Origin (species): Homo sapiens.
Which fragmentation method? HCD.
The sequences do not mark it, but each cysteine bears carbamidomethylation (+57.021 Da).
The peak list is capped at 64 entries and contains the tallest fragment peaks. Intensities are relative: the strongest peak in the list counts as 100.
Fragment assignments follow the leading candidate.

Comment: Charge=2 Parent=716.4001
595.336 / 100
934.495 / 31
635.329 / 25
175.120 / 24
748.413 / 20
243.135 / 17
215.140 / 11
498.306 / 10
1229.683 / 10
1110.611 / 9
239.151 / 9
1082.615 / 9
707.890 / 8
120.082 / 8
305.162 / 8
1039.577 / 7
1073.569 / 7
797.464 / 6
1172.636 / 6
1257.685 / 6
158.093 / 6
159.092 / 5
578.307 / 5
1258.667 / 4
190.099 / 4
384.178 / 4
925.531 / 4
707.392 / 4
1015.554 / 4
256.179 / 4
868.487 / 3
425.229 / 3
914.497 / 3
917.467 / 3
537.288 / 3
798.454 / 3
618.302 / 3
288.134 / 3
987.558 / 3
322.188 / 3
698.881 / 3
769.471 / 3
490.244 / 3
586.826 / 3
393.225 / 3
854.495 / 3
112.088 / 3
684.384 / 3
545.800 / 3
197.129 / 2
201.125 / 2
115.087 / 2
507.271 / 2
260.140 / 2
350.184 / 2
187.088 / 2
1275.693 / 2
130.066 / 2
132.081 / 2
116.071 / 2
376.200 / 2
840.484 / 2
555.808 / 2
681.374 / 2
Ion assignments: 112.088 imm R-NH3; 120.082 imm F; 158.093 y1-NH3; 159.092 imm W; 175.120 y1; 201.125 a2; 305.162 y2-NH3; 322.188 y2; 376.200 y3-NH3; 393.225 y3; 490.244 y4-NH3; 498.306 b4; 507.271 y4; 537.288 y9-NH3 2+; 545.800 y9 2+; 555.808 b10 2+; 578.307 y5; 618.302 y6-NH3; 635.329 y6; 684.384 b5; 707.392 precursor-H2O 2+; 707.890 precursor-NH3 2+; 748.413 y7; 769.471 a6; 797.464 b6; 854.495 b7; 917.467 y8-NH3; 925.531 b8; 934.495 y8; 1039.577 b9; 1073.569 y9-NH3; 1082.615 a10; 1110.611 b10; 1229.683 a11; 1257.685 b11
Best hit: N[Deamidated]LLRWLGANAFR, 99%
Mods: deamidation on N1; Chemical formula: C66H102N20O16; Calculated mass: 1430.7783 Da; Error: +5.2 ppm; Share of listed intensity explained: 54%; Bonds covered: 9 of 11; From protein: Beta-glucuronidase (GUSB, P08236); Protein's organism: Homo sapiens; Neutral mass: 1430.786 Da